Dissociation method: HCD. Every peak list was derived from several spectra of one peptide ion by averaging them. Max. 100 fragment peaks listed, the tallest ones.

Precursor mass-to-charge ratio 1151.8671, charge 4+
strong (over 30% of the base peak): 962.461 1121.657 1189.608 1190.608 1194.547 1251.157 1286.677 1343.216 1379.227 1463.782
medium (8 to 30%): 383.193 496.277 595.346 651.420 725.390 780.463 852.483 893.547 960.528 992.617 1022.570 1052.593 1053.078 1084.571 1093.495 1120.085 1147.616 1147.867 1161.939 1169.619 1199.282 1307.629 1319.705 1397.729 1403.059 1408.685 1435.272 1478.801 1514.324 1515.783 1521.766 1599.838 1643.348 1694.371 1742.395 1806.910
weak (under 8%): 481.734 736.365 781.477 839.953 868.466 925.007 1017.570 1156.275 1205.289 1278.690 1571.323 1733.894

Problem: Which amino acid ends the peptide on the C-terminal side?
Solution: Arginine (R).

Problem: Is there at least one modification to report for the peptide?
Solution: Nope.

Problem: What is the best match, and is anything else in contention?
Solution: GVLKPGVELVEPTSGNTGIALAYVAAARGYKLTLTMPETMSIER, probability 99%

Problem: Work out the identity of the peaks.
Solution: 962.46: y8+, 1121.66: b11+, 1286.68: y23++, 1251.16: y22++, 1194.55: y10+, 1343.22: y24++, 1742.40: y33++, 992.62: b10+, 893.55: b9+, 1161.94: y33+++, 1093.50: y9+, 1169.62: y21++, 780.46: b8+, 1120.09: y20++, 595.35: internal-PGVELV, 1408.69: y12+, 1307.63: y11+, 1403.06: y40+++, 1599.84: y30++, 1147.87: prec-NH3++++ M+1, 496.28: internal-PGVEL, 1147.62: prec-NH3++++, 1514.32: y28++, 1084.57: y19++, 960.53: b20++, 383.19: internal-PGVE, 1053.08: b22++ M+1, 1435.27: y26++, 1521.77: y13+, 1643.35: y31++, 651.42: b7+, 1806.91: y34++, 1052.59: b22++, 868.47: b18++, 736.37: y6+, 1733.89: y33-NH3++, 839.95: b17++, 925.01: b19++, 481.73: y8++, 781.48: b8+ M+1, 1571.32: y29++

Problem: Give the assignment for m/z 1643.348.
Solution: The signal at m/z 1643.348 is annotated y31++: the last 31 residues (SGNTGIALAYVAAARGYKLTLTMPETMSIER), charge 2+.